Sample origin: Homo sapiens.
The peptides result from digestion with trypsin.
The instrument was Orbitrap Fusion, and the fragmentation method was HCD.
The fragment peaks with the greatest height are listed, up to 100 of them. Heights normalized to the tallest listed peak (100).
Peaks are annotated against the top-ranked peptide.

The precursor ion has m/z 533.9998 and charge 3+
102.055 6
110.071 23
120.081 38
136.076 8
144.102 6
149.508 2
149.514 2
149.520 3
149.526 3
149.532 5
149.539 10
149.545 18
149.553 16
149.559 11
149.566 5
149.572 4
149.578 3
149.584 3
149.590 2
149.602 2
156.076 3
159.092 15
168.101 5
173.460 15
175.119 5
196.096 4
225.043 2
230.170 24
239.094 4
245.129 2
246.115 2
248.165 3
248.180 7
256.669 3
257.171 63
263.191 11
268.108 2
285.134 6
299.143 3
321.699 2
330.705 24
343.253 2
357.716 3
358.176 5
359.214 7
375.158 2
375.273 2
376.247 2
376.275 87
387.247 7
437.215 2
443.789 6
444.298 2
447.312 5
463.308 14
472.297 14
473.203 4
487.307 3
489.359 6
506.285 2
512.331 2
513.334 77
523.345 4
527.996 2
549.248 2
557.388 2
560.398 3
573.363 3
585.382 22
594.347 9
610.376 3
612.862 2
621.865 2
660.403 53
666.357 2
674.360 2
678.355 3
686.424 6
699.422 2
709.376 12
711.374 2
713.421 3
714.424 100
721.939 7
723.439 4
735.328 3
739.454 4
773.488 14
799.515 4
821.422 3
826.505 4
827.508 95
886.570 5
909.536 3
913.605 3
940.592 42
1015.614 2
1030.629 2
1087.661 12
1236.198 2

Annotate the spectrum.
[(376.275, "y1"), (513.334, "y2"), (257.171, "y2++"), (660.403, "y3"), (330.705, "y3++"), (773.488, "y4"), (387.247, "y4++"), (886.570, "y5"), (443.789, "y5++"), (1015.614, "y6"), (359.214, "b1"), (472.297, "b2"), (585.382, "b3"), (714.424, "b4"), (827.508, "b5"), (940.592, "b6"), (1087.661, "b7"), (612.862, "b8++"), (444.298, "a2"), (557.388, "a3"), (686.424, "a4"), (799.515, "a5"), (527.996, "parent-H2O+++"), (285.134, "internal-FH"), (102.055, "imm. E"), (110.071, "imm. H"), (120.081, "imm. F"), (230.170, "cleaved tag")]

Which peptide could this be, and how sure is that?
[TMT6plex]-EIIELLFHK[TMT6plex] - 99%

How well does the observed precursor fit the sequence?
Expected m/z 534.0007; deviation -1.6 ppm.

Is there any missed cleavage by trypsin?
Count: 0.

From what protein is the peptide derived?
Guanine nucleotide exchange factor VAV2 (VAV2, P52735), residues 448 to 456.

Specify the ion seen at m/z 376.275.
You are looking at y1 at m/z 376.275, which corresponds to the last residue (K), charge 1+.